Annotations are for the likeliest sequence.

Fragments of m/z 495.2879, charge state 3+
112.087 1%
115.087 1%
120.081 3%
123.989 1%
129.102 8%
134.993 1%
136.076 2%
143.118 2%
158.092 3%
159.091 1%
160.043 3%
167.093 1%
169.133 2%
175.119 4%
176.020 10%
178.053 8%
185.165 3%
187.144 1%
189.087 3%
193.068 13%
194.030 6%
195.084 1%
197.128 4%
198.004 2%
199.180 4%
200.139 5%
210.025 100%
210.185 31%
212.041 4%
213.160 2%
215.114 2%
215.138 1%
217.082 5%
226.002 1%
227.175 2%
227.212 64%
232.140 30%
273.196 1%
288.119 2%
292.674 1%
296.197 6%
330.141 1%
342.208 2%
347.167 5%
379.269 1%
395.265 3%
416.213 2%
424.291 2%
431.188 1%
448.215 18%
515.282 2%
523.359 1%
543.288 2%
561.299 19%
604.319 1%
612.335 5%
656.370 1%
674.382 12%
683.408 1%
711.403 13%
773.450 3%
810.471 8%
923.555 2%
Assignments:
mz,ion
112.087,immonium R-NH3
158.092,y1-NH3
175.119,y1
189.087,a2
215.114,y2-NH3
217.082,b2
232.140,y2
288.119,b3
296.197,int(PVV)
330.141,y3-NH3
347.167,y3
395.265,int(PVVV)
416.213,b4
424.291,int(KPVV)
431.188,y4-NH3
448.215,y4
543.288,y5-H2O
561.299,y5
612.335,b6
656.370,y6-H2O
674.382,y6
683.408,a7
711.403,b7
773.450,y7
810.471,b8
923.555,b9
Putative peptide: SEAKPVVVLLTDGR - 99%
Modifications: none | Chemical formula: C65H114N18O21 | Calculated mass: 1482.8406 Da | Error: +0.9 ppm | Protein: VWFA domain-containing protein (BOX15_Mlig011403g1, A0A267FGI2) | Taxon: Macrostomum lignano | Neutral mass: 1482.842 Da

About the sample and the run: Organism(s): Macrostomum lignano. Sample details: strain: DV1; material: adhesive footprints. The digesting enzyme was trypsin. Instrument used: Q Exactive. Fragmentation used: HCD.